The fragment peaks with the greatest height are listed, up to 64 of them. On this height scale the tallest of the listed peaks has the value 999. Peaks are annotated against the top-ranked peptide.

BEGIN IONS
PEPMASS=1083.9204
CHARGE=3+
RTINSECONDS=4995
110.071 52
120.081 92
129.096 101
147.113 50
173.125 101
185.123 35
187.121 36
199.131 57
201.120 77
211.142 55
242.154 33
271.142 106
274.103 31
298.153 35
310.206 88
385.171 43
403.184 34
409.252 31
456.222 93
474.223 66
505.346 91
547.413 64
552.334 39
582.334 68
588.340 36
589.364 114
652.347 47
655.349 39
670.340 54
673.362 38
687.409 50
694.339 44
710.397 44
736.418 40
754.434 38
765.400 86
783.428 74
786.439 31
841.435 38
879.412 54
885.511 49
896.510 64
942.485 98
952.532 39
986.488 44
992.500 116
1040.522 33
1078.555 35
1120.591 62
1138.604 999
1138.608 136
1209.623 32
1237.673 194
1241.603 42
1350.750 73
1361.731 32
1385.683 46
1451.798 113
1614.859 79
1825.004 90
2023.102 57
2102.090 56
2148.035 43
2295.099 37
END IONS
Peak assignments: 147.113 is y1 | 582.334 is y5 | 710.397 is y6 | 841.435 is y7 | 942.485 is y8 | 1138.604 is y10 | 1237.673 is y11 | 1350.750 is y12 | 1451.798 is y13 | 1614.859 is y14 | 1825.004 is y16 | 2023.102 is y18 | 201.120 is b2 | 403.184 is b4 | 474.223 is b5 | 670.340 is b7 | 783.428 is b8 | 896.510 is b9 | 1120.591 is y10-18 | 385.171 is b4-18 | 765.400 is b8-18 | 1209.623 is b12-18 | 173.125 is a2 | 211.142 is int(PI) | 274.103 is int(SDA) | 588.340 is int(PIYTL) | 687.409 is int(PIYTLV) | 110.071 is immonium H
Peptide call: SLSDAPVLIETTPTPIYTLVPVTMQHANIK (confidence 99%)
Mods: none
Molecular formula: C147H241N35O45S
Theoretical neutral mass: 3248.7367 Da
Intensity explained: 58%
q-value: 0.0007
Neutral mass: 3248.739 Da

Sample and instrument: Sample source (organism): Acipenser baerii. Sample conditions: material: seminal plasma; treatment: LH-RH injection. The protease here was trypsin. These spectra were measured on Orbitrap Exploris 480.